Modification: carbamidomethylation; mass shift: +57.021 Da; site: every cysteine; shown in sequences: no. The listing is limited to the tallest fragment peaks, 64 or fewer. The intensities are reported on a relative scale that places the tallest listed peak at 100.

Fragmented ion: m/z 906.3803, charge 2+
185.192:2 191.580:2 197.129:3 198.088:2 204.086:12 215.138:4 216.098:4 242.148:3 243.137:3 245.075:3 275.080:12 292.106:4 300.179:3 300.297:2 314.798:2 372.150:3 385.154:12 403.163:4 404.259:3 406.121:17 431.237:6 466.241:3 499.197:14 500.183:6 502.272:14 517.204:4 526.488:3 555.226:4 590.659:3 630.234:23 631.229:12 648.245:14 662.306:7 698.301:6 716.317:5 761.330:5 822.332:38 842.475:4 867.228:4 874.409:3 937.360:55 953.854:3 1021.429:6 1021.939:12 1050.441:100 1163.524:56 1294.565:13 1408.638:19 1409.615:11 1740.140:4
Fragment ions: 431.237 [y3 +QQR]; 502.272 [y4 +A]; 662.306 [y5 +C]; 822.332 [y6 +C]; 937.360 [y7 +D]; 1050.441 [y8 +L]; 1163.524 [y9 +I]; 1294.565 [y10 +M]; 403.163 [b3 +ELC]; 517.204 [b4 +N]; 648.245 [b5 +M]; 761.330 [b6 +I]; 874.409 [b7 +L]; 385.154 [b3-H2O]; 499.197 [b4-H2O]; 500.183 [b4-NH3]; 630.234 [b5-H2O]; 215.138 [a2]; 275.080 [int(CN)]; 406.121 [int(CNM)]
Sequences that fit:
- ELCNMILDCCAQQR as its M+1 isotope (90%)
Elemental formula: C70H119N23O25S4 | Calculated monoisotopic mass: 1809.7630 Da | Protein's organism: Homo sapiens | Measured neutral mass: 1810.746 Da (M+1 peak)

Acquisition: The biological material was derived from Homo sapiens. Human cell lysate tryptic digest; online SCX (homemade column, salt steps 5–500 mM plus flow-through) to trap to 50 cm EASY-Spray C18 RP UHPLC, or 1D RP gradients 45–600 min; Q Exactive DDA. Experimental condition: material: cell lysate tryptic digest; method: 1D RP UHPLC-MS/MS, 360 min gradient. Digestion enzyme: trypsin. Fragmentation: HCD.